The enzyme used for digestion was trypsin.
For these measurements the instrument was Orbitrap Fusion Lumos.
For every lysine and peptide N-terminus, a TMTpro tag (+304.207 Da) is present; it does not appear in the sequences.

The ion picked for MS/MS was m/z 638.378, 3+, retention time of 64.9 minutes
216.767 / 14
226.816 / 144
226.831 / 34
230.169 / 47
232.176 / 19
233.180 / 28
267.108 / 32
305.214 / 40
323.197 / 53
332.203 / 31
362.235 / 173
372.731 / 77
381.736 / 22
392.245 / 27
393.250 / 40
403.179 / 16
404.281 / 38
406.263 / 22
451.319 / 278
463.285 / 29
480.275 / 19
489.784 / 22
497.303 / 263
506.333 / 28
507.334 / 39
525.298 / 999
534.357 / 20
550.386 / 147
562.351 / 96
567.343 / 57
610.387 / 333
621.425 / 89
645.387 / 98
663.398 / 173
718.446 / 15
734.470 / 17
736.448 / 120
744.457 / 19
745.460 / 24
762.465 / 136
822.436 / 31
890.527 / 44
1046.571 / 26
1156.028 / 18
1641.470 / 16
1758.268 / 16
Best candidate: TGVTVQSSLDAVK
Confidence: high, 99%
PTMs: only the fixed ones | Formula: C71[13C]14H147N17[15N]4O27 | Theoretical neutral mass: 1912.1126 Da | Matched intensity: 34% | Observed mass: 1912.112 Da | Order not shown by the fragments: S7-L9
Interpreted peaks:
m/z 451.319: y1
m/z 550.386: y2
m/z 621.425: y3
m/z 736.448: y4
m/z 406.263: b1
m/z 463.285: b2
m/z 562.351: b3
m/z 663.398: b4
m/z 762.465: b5
m/z 890.527: b6
m/z 718.446: y4-H2O
m/z 645.387: b4-H2O
m/z 744.457: b5-H2O
m/z 1046.571: b8-H2O
m/z 534.357: a3
m/z 734.470: a5
m/z 403.179: internal SSLD
m/z 305.214: cleaved tag